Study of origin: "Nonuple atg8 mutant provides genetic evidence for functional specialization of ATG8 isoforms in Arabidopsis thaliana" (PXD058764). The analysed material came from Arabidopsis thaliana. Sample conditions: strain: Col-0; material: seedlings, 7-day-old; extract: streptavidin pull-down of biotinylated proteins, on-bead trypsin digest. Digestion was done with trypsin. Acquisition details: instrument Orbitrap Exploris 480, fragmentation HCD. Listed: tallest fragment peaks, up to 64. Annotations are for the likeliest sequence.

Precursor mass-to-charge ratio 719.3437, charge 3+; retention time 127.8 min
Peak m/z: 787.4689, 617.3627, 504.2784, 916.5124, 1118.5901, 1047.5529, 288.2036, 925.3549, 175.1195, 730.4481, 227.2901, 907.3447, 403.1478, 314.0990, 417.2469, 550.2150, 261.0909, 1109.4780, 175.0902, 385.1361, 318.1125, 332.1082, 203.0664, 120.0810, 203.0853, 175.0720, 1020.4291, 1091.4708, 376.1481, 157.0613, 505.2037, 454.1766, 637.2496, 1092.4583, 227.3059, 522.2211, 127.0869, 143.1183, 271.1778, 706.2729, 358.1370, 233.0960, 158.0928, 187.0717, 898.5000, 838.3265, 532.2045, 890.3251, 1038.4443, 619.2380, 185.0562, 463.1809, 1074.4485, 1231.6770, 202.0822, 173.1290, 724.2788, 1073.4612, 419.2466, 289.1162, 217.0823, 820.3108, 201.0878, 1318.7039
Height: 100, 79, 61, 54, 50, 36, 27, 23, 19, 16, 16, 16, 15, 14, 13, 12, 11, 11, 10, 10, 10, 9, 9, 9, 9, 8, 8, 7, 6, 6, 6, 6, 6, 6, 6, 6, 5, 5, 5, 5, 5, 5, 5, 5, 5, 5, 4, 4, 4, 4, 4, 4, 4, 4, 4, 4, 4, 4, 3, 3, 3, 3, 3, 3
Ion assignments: y1 +R (175.1195), y2 +L (288.2036), y3 +E (417.2469), y4 +S (504.2784), y5 +L (617.3627), y6 +I (730.4481), y7 +G (787.4689), y8 +E (916.5124), y9 +M (1047.5529), y10 +A (1118.5901), y11 +I (1231.6770), y12 +S (1318.7039), b2 +N[+0.9840]S (203.0664), b3 +E (332.1082), b4 +A (403.1478), b5 +F (550.2150), b6 +S (637.2496), b7 +S (724.2788), b8 +N (838.3265), b9 +S (925.3549), b10 +I (1038.4443), b11 +A (1109.4780), y1-NH3 (158.0928), y2-NH3 (271.1778), y8-H2O (898.5000), b2-H2O (185.0562), b3-H2O (314.0990), b4-H2O (385.1361), b5-H2O (532.2045), b6-H2O (619.2380), b7-H2O (706.2729), b8-H2O (820.3108), b9-H2O (907.3447), b10-H2O (1020.4291), b11-H2O (1091.4708), b11-NH3 (1092.4583), a2 (175.0720), a5 (522.2211), int(AM-CO) (175.0902), int(EG) (187.0717), int(EA) (201.0878), int(SN) (202.0822), int(AM) (203.0853), int(SE) (217.0823), int(ME-CO) (233.0960), int(ME) (261.0909), int(SSN) (289.1162), int(MEG) (318.1125), int(SSNS) (376.1481), imm F (120.0810)
Proposed sequence: N[+0.9840]SEAFSSNSIAMEGILSELR [confident, 99%]
Modifications: deamidation on N1; Calculated monoisotopic mass: 2155.0103 Da; Explained intensity: 91%; Cleavages seen: 18 of 19; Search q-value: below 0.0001